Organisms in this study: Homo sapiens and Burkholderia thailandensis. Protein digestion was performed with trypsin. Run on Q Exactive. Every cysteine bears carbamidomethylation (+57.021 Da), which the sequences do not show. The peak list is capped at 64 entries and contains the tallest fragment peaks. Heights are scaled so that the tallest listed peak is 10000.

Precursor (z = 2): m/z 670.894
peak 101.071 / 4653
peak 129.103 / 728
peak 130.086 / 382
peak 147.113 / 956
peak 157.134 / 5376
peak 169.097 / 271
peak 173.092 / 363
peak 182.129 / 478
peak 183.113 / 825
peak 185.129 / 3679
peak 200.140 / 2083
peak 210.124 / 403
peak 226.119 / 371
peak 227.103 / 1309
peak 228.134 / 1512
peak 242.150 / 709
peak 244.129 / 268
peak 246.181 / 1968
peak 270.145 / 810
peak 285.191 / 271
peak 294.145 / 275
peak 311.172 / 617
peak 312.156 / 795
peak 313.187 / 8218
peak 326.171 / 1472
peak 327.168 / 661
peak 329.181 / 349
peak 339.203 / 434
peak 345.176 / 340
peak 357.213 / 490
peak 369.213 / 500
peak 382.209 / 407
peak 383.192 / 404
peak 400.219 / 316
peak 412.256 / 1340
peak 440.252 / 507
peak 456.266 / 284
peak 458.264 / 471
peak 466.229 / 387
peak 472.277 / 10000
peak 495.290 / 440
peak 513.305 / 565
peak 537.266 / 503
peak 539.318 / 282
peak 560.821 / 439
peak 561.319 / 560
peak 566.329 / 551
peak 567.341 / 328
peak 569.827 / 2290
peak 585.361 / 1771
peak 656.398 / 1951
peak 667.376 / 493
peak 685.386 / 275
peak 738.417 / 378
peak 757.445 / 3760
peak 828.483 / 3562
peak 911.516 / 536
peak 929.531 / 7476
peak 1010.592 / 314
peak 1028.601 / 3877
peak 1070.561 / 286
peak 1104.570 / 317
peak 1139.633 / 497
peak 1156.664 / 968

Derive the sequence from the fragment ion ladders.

At charge 2+, a precursor m/z of 670.894 gives a neutral mass of 1339.773 Da.

From the C-terminus, the y series, with water plus one proton (19.018) as its origin:
y1 147.113: +128.095 = K
y2 246.181: +99.068 = V
y4 472.277: +226.096 = a gap that could be E + P
y5 585.361: +113.084 = L/I
y6 656.398: +71.037 = A
y7 757.445: +101.047 = T
y8 828.483: +71.038 = A
y9 929.531: +101.048 = T
y10 1028.601: +99.070 = V
y11 1156.664: +128.063 = Q
Delta (MH+ - last y): 184.12 = a gap that could be A + L/I

Here is the b series, read from the N-terminus and starting from a proton (1.007):
b2 185.129: +184.122 = a gap that could be A + L/I
b3 313.187: +128.058 = Q
b4 412.256: +99.069 = V
b5 513.305: +101.049 = T
b7 685.386: +172.081 = a gap that could be A + T

So far the sequence reads [184.122]QVTATAL[226.096]VK, with masses in place of the unread parts. Each L may be isoleucine.

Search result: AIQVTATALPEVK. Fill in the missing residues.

184.122: AI, 184.121 by calculation
226.096: PE, 226.095 by calculation
Total: 1339.771 Da calculated, 1339.773 Da from the precursor.

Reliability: 99%
Fragment ions:
mz,ion
147.113,y1
246.181,y2
472.277,y4
585.361,y5
656.398,y6
757.445,y7
828.483,y8
929.531,y9
1028.601,y10
1156.664,y11
185.129,b2
313.187,b3
412.256,b4
513.305,b5
685.386,b7
129.103,y1-H2O
130.086,y1-NH3
357.213,y3-H2O
911.516,y9-H2O
456.266,y9-H2O^2+
1010.592,y10-H2O
1139.633,y11-NH3
569.827,y11-H2O^2+
495.290,b5-H2O
566.329,b6-H2O
667.376,b7-H2O
738.417,b8-H2O
157.134,a2
285.191,a3
173.092,int. TA
200.140,int. QV-CO
226.119,int. ATA-H2O
227.103,int. PE
228.134,int. QV
242.150,int. IQ
244.129,int. ATA
311.172,int. QVT-H2O
326.171,int. PEV
329.181,int. QVT
345.176,int. TATA
400.219,int. QVTA
101.071,immonium Q